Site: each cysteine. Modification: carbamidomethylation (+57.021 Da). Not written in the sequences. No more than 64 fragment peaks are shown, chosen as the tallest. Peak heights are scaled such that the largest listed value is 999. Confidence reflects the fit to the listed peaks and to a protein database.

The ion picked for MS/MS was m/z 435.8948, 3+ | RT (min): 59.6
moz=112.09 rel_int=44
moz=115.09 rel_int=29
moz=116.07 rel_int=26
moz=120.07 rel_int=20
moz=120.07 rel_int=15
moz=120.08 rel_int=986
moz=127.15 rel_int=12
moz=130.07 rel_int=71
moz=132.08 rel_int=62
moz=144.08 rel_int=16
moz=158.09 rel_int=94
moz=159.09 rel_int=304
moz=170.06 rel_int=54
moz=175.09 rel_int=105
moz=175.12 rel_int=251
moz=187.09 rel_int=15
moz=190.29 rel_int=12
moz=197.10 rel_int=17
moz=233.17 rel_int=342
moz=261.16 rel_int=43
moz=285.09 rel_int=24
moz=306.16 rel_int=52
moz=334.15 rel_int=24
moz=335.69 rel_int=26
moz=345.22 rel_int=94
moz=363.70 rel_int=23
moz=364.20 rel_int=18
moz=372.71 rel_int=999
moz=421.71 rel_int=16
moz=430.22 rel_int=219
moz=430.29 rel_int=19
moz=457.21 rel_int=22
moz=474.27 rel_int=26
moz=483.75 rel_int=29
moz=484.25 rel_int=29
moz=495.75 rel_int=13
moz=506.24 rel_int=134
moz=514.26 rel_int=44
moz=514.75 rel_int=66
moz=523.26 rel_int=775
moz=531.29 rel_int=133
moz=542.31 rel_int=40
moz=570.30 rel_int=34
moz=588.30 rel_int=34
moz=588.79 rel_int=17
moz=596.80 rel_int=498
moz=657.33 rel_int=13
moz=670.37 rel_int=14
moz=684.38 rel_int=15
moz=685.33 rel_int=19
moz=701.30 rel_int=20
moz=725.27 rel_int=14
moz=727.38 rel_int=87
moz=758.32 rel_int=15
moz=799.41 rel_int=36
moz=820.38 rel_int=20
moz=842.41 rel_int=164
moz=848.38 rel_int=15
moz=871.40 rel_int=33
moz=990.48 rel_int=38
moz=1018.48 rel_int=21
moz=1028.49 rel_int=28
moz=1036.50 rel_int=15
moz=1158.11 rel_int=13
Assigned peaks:
175.12: y1
345.22: y3
474.27: y4
531.29: y5
372.71: y7++
430.22: y8++
523.26: y9++
596.80: y10++
261.16: b2
1018.48: b9
158.09: y1-NH3
514.26: y5-NH3
670.37: y6-NH3
335.69: y6-NH3++
727.38: y7-NH3
363.70: y7-H2O++
364.20: y7-NH3++
842.41: y8-NH3
421.71: y8-NH3++
1028.49: y9-NH3
514.75: y9-NH3++
233.17: a2
990.48: a9
306.16: int. FW-CO
334.15: int. FW
112.09: R-NH3 immonium
120.08: F immonium
159.09: W immonium
Peptide call: LFWDGRGEGLR - 99%
Elemental formula: C59H88N18O16 | Theoretical neutral mass: 1304.6626 Da | Bonds covered: 9 of 10 | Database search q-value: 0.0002 | Protein: Inter-alpha-trypsin inhibitor heavy chain H4 (ITIH4, Q14624) | Location: 848-858 | Protein's organism: Homo sapiens | Order not shown by the fragments: G5-R6

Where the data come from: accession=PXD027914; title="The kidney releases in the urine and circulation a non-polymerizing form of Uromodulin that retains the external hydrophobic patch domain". The sample derives from Homo sapiens. The sample: material: urine; method: Orbitrap Exploris 480, FAIMS 3 compensation voltages, 180 min gradient. Digest: trypsin. The fragments were produced by HCD.